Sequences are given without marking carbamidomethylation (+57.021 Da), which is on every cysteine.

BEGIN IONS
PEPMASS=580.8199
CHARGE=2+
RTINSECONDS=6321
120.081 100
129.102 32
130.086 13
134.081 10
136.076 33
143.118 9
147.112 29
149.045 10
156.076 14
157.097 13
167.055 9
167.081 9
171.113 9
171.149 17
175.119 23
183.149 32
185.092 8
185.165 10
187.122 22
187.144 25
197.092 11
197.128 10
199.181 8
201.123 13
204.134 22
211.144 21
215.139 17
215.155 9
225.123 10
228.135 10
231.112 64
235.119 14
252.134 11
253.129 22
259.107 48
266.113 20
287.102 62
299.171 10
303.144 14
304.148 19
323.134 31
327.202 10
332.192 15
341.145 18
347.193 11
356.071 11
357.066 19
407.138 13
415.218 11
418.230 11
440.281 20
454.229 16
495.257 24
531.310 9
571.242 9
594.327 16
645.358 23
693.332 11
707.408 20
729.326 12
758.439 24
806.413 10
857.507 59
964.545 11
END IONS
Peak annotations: 129.102 -> y(1)-H2O, 130.086 -> y(1)-NH3, 136.076 -> imm. Y, 147.112 -> y(1), 197.092 -> b(2), 204.134 -> y(2), 266.113 -> b(3)-H2O, 323.134 -> b(4)-H2O, 332.192 -> y(3), 341.145 -> b(4), 454.229 -> b(5), 495.257 -> y(4), 594.327 -> y(5), 707.408 -> y(6), 964.545 -> y(9)
Proposed peptide: (ac)-GPSGLLVYQGK
Conf.: 90%
Modifications: acetylation on the N-terminus
Elemental formula: C53H85N13O16
Calculated mass: 1159.6237 Da
Precursor mass error: +1.3 ppm
Backbone bonds with an ion: 8 of 10
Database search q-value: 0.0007
Neutral mass: 1159.625 Da
Order taken from the database: G1-P2, S3-G4

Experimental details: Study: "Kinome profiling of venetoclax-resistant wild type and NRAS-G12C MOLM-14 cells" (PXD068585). The sample was sourced from Homo sapiens. Recorded for this sample: strain: MOLM-14; material: cells; genotype: NRAS G12C; extract: multiplexed kinase inhibitor bead enrichment. Protease: trypsin. MS/MS on Q Exactive HF, fragmentation by HCD.